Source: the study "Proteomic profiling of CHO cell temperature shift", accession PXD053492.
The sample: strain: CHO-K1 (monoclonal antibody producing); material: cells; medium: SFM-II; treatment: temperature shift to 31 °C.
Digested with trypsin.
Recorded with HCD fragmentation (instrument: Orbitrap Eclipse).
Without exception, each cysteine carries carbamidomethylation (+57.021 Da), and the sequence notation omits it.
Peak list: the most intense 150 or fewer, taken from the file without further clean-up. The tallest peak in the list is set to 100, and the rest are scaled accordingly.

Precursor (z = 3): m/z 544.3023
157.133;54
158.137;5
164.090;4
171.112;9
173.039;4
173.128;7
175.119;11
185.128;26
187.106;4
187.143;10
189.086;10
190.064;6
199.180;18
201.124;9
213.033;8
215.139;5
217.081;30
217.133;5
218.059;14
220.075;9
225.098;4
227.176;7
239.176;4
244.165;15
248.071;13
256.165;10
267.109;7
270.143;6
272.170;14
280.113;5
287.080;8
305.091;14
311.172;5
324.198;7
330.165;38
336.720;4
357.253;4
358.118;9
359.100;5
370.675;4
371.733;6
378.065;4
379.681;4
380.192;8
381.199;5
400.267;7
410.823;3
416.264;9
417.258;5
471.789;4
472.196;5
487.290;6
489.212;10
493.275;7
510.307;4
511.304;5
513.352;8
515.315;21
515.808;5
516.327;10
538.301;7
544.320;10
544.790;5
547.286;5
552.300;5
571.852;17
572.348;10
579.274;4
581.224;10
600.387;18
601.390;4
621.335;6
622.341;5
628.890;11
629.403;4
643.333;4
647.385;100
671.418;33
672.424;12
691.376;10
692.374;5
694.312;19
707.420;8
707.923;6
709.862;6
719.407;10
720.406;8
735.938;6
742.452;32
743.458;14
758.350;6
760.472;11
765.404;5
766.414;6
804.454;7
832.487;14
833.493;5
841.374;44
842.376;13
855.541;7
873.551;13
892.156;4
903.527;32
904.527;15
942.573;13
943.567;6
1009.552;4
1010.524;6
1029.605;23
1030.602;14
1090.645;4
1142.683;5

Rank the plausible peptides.
CGSALISSLAASLKPR
Est. probability: 99%

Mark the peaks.
175.119: y1+, 190.064: a2+, 218.059: b2+, 256.165: int LAA, 272.170: y2+, 287.080: b3-H2O+, 305.091: b3+, 358.118: b4-H2O+, 371.733: y7++, 400.267: y3+, 471.789: y9++, 489.212: b5+, 513.352: y4+, 538.301: parent-H2O+++, 571.852: y11++, 572.348: y11++ isotope, 600.387: y5+, 601.390: y5+ isotope, 671.418: y6+, 672.424: y6+ isotope, 707.420: y14++, 707.923: y14++ isotope, 735.938: y15++, 742.452: y7+, 743.458: y7+ isotope, 758.350: b8-H2O+, 855.541: y8+, 942.573: y9+, 1029.605: y10+, 1030.602: y10+ isotope, 1142.683: y11+

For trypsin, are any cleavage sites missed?
There are none.

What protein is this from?
Polycystin-2-like protein 1 (I79_016397, G3HZA1), residues 887 to 902; the same sequence is also encoded elsewhere (other genes: 2).